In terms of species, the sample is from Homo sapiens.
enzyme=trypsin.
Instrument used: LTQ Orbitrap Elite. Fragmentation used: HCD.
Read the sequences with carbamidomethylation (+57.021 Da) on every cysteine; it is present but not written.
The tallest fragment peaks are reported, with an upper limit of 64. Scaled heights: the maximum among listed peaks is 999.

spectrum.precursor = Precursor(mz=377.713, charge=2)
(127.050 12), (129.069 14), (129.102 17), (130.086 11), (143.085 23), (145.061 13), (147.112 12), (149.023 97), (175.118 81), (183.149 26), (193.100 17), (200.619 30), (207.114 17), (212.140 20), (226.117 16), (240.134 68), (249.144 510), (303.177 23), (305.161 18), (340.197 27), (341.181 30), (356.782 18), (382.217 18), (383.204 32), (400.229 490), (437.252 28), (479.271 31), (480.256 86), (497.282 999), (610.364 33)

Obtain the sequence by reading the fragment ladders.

Precursor m/z 377.713 at 2+ works out to 753.411 Da neutral mass.

In the y series, reading runs from the C-terminus and begins at water plus a proton (19.018):
y1 175.118: +156.100 = R
y2 303.177: +128.059 = Q
y3 400.229: +97.052 = P
y4 497.282: +97.053 = P
y5 610.364: +113.082 = L/I
The gap from the last y ion to the whole peptide (MH+) is 144.05, which corresponds to a gap consistent with G + S

Combined: (144.05 Da)LPPQR. These steps give only the mass of each gap. L is written for L/I.

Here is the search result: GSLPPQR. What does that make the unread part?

GS weighs 144.053, for the gap of 144.05.
Total: 753.413 Da calculated, 753.411 Da from the precursor.

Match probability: 99%
Peaks accounted for:
127.050,b2-H2O
145.061,b2
175.118,y1
226.117,PQ internal
240.134,b3-H2O
249.144,y4 2+
303.177,y2
340.197,y6-H2O 2+
382.217,y3-H2O
383.204,y3-NH3
400.229,y3
479.271,y4-H2O
480.256,y4-NH3
497.282,y4
610.364,y5